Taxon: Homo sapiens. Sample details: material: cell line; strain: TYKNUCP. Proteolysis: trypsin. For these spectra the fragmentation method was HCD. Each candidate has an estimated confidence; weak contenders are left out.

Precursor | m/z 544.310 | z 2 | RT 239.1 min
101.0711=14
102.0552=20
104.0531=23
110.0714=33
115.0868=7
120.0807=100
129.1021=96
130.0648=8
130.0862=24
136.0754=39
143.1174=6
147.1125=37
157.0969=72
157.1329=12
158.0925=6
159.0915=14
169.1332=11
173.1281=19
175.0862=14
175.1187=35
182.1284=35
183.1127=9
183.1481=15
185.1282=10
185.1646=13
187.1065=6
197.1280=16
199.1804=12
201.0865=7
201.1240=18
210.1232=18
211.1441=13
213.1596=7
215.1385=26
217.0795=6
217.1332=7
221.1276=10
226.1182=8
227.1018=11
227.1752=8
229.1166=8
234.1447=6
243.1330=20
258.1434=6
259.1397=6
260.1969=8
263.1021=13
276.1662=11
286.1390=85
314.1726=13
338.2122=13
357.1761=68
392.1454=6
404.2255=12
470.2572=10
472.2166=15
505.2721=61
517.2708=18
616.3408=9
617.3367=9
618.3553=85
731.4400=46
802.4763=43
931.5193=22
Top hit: (carb)-LEALITQTR [very strong, 99%]
Modifications: carbamylation on the N-terminus | Chemical formula: C46H82N14O16 | Monoisotopic mass: 1086.6033 Da | Cleavages seen: 8 of 8 | Observed mass: 1086.605 Da | Stretches of unproven order: none
Fragment assignments:
101.0711=14 Q immonium
102.0552=20 E immonium
104.0531=23 unknown
110.0714=33 unknown
115.0868=7 unknown
120.0807=100 unknown
129.1021=96 a1+
130.0648=8 unknown
130.0862=24 unknown
136.0754=39 unknown
143.1174=6 unknown
147.1125=37 unknown
157.0969=72 b1+
157.1329=12 internal-AL-CO
158.0925=6 y1-NH3+
159.0915=14 unknown
169.1332=11 unknown
173.1281=19 unknown
175.0862=14 unknown
175.1187=35 y1+
182.1284=35 unknown
183.1127=9 unknown
183.1481=15 unknown
185.1282=10 internal-AL
185.1646=13 unknown
187.1065=6 unknown
197.1280=16 internal-IT-H2O
199.1804=12 internal-LI-CO
201.0865=7 internal-EA
201.1240=18 unknown
210.1232=18 unknown
211.1441=13 unknown
213.1596=7 unknown
215.1385=26 internal-IT
217.0795=6 unknown
217.1332=7 unknown
221.1276=10 unknown
226.1182=8 unknown
227.1018=11 unknown
227.1752=8 internal-LI
229.1166=8 unknown
234.1447=6 unknown
243.1330=20 unknown
258.1434=6 a2+
259.1397=6 y2-NH3+
260.1969=8 unknown
263.1021=13 unknown
276.1662=11 y2+
286.1390=85 b2+
314.1726=13 internal-EAL
338.2122=13 unknown
357.1761=68 b3+
392.1454=6 unknown
404.2255=12 y3+
470.2572=10 b4+
472.2166=15 unknown
505.2721=61 y4+
517.2708=18 unknown
616.3408=9 unknown
617.3367=9 unknown
618.3553=85 y5+
731.4400=46 y6+
802.4763=43 y7+
931.5193=22 y8+